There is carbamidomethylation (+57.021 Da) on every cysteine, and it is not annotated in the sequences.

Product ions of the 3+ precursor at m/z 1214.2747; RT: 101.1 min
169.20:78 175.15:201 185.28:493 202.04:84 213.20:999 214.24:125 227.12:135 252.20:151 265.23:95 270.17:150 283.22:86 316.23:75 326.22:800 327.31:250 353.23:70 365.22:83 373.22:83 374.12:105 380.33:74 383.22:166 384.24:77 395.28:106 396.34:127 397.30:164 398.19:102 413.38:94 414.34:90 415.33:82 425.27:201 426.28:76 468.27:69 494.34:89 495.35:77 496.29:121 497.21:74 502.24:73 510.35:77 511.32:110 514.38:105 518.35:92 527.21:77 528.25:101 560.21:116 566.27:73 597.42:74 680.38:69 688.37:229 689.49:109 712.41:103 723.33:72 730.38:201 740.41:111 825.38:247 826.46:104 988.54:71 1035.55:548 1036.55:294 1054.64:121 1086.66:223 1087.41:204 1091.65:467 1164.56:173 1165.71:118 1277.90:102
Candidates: {"VILVNSNPATIMTDPEM[Oxidation]ADATYIEPIHWEVVR": "good, 85%", "VILVNSNPATIM[Oxidation]TDPEMADATYIEPIHWEVVR": "speculative, 5%"}
The site of the modification is ambiguous.
Modified residues: oxidation on M17; Formula: C162H254N40O51S2; Calculated monoisotopic mass: 3639.7953 Da; Matched intensity: 55%; Backbone bonds with an ion: 12 of 31; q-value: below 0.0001; Neutral mass: 3639.802 Da
Assignments (best match): y1 = 175.15, y3 = 373.22, y4 = 502.24, y5 = 688.37, y6 = 825.38, y6(2+) = 413.38, y8 = 1035.55, y8(2+) = 518.35, y9 = 1164.56, y18(2+) = 1086.66, b2 = 213.20, b3 = 326.22, b4 = 425.27, b7 = 740.41, b7-NH3 = 723.33, a2 = 185.28, a4 = 397.30, a5 = 511.32, a7 = 712.41, b4+i = 426.28, y5+i = 689.49, y6+i = 826.46, y8+i = 1036.55, y9+i = 1165.71

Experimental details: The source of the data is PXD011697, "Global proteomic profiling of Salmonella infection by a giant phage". Sample origin: Salmonella phage SPN3US. Recorded for this sample: material: cells; medium: M9CA medium with glucose. Proteolysis: trypsin. MS/MS acquired on Orbitrap Fusion Lumos. Fragment masses are of low resolution, good to about 0.5 m/z.